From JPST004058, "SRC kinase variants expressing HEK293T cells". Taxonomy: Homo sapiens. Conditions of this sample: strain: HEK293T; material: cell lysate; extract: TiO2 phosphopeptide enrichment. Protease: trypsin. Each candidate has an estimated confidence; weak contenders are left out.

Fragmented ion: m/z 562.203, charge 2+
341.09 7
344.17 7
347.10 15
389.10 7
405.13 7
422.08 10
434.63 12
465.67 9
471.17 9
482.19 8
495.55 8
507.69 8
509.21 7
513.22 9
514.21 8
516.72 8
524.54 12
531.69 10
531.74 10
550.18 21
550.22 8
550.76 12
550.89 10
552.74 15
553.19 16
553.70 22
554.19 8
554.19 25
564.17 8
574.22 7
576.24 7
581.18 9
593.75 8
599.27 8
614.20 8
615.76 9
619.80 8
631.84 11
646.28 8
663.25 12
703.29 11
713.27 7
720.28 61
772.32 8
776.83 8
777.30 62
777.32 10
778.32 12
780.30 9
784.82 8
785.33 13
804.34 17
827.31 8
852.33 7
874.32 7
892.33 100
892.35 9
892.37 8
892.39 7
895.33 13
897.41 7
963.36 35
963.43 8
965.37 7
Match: C[Carbamidomethyl]ADGGLY[Phospho]C[Carbamidomethyl]K
Conf.: 99%
PTMs: carbamidomethylation on C1, phosphorylation on Y7 and carbamidomethylation on C8 | Chemical formula: C42H67N12O18PS2 | Calculated monoisotopic mass: 1122.3875 Da | Bond coverage: 6 of 8 | Organism: Homo sapiens
What each peak is: [(347.10, "b3"), (471.17, "int. GGLY[Phospho]"), (482.19, "y8^2"), (513.22, "p-98^2"), (550.18, "y3"), (553.19, "p-18^2"), (553.70, "p-17^2"), (554.19, "p-17^2+i"), (663.25, "y4"), (720.28, "y5"), (777.30, "y6"), (874.32, "y7-18"), (892.33, "y7"), (963.36, "y8")]